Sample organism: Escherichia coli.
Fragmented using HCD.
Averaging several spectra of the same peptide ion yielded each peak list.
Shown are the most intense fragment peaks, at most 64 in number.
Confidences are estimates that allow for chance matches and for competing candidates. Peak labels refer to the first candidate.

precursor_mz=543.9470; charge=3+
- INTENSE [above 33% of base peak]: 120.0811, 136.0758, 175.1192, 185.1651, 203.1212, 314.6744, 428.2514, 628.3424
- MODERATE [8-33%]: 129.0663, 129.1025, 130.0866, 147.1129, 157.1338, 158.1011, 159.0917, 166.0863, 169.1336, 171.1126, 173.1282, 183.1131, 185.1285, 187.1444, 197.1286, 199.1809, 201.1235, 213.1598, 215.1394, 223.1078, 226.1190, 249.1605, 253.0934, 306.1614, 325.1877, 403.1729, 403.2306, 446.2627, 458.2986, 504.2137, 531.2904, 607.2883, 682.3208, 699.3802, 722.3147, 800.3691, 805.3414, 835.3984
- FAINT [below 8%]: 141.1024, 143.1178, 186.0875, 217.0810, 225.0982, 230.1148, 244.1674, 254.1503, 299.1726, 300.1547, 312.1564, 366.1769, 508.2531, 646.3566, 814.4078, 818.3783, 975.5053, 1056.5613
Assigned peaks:
m/z 175.1192: y1
m/z 187.1444: a2
m/z 197.1286: b2-H2O
m/z 215.1394: b2
m/z 306.1614: y5-NH3^2
m/z 314.6744: y5^2
m/z 325.1877: internal PQV
m/z 403.2306: y3
m/z 428.2514: internal INSL
m/z 504.2137: b4
m/z 531.2904: y4
m/z 628.3424: y5
m/z 699.3802: y6
m/z 800.3691: b7-H2O
m/z 818.3783: b7
Assignment: LTEC[Carbamidomethyl]INSLAPQVER (99%)
Calculated monoisotopic mass: 1628.8192 Da | Backbone bonds with an ion: 8 of 13 | Stretches of unproven order: L1-T2, E3-C4, I5-S7, V12-E13